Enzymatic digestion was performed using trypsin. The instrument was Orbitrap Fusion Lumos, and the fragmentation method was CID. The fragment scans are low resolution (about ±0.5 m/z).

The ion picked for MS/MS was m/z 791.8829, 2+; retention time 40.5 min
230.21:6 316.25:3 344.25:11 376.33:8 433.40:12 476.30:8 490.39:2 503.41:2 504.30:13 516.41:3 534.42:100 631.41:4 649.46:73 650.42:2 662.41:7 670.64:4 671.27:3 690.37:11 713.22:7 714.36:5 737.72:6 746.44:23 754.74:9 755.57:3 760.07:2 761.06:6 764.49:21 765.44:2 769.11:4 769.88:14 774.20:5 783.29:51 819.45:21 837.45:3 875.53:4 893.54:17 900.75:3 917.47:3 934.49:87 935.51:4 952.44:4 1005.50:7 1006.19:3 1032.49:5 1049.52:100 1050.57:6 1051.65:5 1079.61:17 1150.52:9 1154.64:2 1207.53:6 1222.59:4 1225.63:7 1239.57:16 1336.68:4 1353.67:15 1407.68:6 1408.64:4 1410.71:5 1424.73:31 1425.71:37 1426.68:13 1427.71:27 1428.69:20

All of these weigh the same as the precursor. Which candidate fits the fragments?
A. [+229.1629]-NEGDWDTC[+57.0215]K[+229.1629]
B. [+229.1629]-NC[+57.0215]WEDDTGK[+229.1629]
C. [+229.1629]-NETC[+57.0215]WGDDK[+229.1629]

B fits best.

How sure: firm
Annotated peaks:
- 376.33: y1
- 433.40: y2
- 534.42: y3
- 649.46: y4
- 764.49: y5
- 893.54: y6
- 1079.61: y7
- 1239.57: y8
- 344.25: b1
- 504.30: b2
- 690.37: b3
- 819.45: b4
- 934.49: b5
- 1049.52: b6
- 1150.52: b7
- 1207.53: b8
- 516.41: y3-18
- 631.41: y4-18
- 746.44: y5-18
- 875.53: y6-18
- 1222.59: y8-17
- 917.47: b5-17
- 1032.49: b6-17
- 316.25: a1
- 476.30: a2
- 662.41: a3
- 783.29: precursor-18^2
- 650.42: y4 iso1
- 765.44: y5 iso1
- 935.51: b5 iso1
- 1050.57: b6 iso1